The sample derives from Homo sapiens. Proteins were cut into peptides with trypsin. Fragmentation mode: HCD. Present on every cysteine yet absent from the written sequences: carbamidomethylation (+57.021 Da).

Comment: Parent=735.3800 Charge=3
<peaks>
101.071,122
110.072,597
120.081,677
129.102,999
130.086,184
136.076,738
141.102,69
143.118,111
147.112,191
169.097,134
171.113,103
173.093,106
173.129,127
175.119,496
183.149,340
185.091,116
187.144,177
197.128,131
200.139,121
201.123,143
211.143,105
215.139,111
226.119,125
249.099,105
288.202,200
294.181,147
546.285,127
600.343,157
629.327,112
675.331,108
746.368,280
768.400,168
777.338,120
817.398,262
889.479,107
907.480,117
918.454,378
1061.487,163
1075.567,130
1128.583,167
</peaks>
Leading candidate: KYLLSQSSPAPLTAAEEELR at M+1 (prob. 0.90)
PTMs: none; Calculated monoisotopic mass: 2202.1532 Da; Explained intensity: 38%; Protein match: Twinfilin-1 (TWF1, Q12792); Measured neutral mass: 2203.118 Da (M+1 peak); Residues the ladder does not order: K1-S8, P9-A10, P11-L12
Annotated peaks:
<peaks>
101.071,122 (imm(Q))
110.072,597 (unknown)
120.081,677 (unknown)
129.102,999 (unknown)
130.086,184 (unknown)
136.076,738 (imm(Y))
141.102,69 (unknown)
143.118,111 (unknown)
147.112,191 (unknown)
169.097,134 (unknown)
171.113,103 (unknown)
173.093,106 (unknown)
173.129,127 (unknown)
175.119,496 (y1)
183.149,340 (unknown)
185.091,116 (unknown)
187.144,177 (unknown)
197.128,131 (unknown)
200.139,121 (unknown)
201.123,143 (unknown)
211.143,105 (unknown)
215.139,111 (unknown)
226.119,125 (unknown)
249.099,105 (unknown)
288.202,200 (y2)
294.181,147 (b5-H2O 2+)
546.285,127 (y4)
600.343,157 (unknown)
629.327,112 (unknown)
675.331,108 (y5)
746.368,280 (y6)
768.400,168 (unknown)
777.338,120 (unknown)
817.398,262 (y7)
889.479,107 (b8-H2O)
907.480,117 (b8)
918.454,378 (y8)
1061.487,163 (unknown)
1075.567,130 (b10)
1128.583,167 (y10)
</peaks>